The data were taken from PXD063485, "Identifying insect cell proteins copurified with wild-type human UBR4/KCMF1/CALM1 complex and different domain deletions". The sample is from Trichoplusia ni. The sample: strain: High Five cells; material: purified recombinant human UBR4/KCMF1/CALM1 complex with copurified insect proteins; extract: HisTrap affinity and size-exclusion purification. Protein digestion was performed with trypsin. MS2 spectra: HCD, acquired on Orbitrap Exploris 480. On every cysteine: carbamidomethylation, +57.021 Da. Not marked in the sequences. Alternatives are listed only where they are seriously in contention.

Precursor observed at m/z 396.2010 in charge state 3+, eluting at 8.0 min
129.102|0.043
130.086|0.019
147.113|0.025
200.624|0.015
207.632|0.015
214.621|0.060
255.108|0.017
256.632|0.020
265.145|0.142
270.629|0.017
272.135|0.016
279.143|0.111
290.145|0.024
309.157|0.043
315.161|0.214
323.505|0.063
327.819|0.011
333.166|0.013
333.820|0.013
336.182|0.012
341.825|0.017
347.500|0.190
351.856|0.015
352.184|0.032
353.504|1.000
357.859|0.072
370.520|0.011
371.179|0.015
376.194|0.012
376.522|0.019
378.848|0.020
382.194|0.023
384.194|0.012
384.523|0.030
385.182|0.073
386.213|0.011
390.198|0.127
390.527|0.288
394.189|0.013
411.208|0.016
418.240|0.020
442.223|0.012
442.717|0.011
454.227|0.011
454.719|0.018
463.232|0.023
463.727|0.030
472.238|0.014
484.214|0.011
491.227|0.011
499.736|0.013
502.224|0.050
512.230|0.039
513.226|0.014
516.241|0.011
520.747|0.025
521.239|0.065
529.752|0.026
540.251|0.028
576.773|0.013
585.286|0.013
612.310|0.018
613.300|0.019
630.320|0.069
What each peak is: y1 at 147.113; y3 at 418.240; y5 at 630.320; y8^3 at 357.859; b2 at 272.135; b3^2 at 214.621; b4^2 at 279.143; b6^2 at 385.182; b7^2 at 463.232; b8^2 at 520.747; y1-H2O at 129.102; y1-NH3 at 130.086; y4-NH3 at 516.241; y5-H2O at 612.310; y6-H2O^2 at 371.179; b2-NH3 at 255.108; b3-NH3 at 411.208; b4-NH3 at 540.251; b4-NH3^2 at 270.629; b7-H2O^2 at 454.227; b7-NH3^2 at 454.719; b8-NH3^2 at 512.230; p-H2O^3 at 390.198; p-NH3^3 at 390.527; internal PDRD at 484.214
Top candidate: DRREPDRDK, near certain
Modified residues: none
Mass error: -3.3 ppm
Share of listed intensity explained: 34%
Backbone bonds with an ion: 7 of 8
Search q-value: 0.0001
Protein: RNA-binding protein with serine-rich domain 1-A-like isoform X1 (LOC113498912, A0A7E5W2Y7)
Position in protein: 94-102
Residues the ladder does not order: P5-D6